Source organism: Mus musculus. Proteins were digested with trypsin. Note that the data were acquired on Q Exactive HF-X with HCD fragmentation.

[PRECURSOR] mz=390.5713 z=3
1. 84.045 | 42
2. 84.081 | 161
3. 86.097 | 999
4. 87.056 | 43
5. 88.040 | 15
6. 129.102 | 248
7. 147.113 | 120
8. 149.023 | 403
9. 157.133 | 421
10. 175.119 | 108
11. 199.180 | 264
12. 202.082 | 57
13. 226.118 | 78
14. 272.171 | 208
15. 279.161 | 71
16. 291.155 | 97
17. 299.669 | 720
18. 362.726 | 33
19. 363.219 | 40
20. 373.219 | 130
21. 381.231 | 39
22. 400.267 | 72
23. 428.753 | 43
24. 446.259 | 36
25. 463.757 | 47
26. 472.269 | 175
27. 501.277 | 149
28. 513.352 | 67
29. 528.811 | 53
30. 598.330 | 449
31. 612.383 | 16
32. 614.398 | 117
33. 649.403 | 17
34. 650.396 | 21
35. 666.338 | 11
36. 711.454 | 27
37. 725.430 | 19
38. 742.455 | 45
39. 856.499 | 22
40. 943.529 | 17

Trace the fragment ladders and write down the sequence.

The 3+ precursor at m/z 390.5713 corresponds to a neutral mass of 1168.692 Da.

The y ladder begins at 19.018 (water plus a proton) and is read from the C-terminus:
y1 175.119: +156.101 = R
y2 272.171: +97.052 = P
y3 400.267: +128.096 = K
y4 513.352: +113.085 = L/I
y5 614.398: +101.046 = T
y6 742.455: +128.057 = Q
y7 856.499: +114.044 = N
y8 943.529: +87.030 = S
Last y ion to whole peptide (MH+): 226.17 = a gap consistent with L/I + L/I

From these steps alone: [226.17 Da]SNQTLKPR. I and L are not distinguished.

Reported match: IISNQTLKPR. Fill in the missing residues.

226.17: II, 226.168 by calculation
The peptide's calculated mass is 1168.693 Da.

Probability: 0.99
Interpreted peaks: 86.097 -> imm. L/I | 199.180 -> a2 | 272.171 -> y2 | 472.269 -> y8^2+ | 84.081 -> imm. K-NH3 | 614.398 -> y5 | 175.119 -> y1 | 400.267 -> y3 | 513.352 -> y4 | 202.082 -> int SN | 528.811 -> y9^2+ | 463.757 -> y8-NH3^2+ | 742.455 -> y6 | 87.056 -> imm. N | 428.753 -> y7^2+ | 84.045 -> imm. Q-NH3 | 363.219 -> y6-NH3^2+ | 362.726 -> y6-H2O^2+ | 856.499 -> y7 | 725.430 -> y6-NH3 | 943.529 -> y8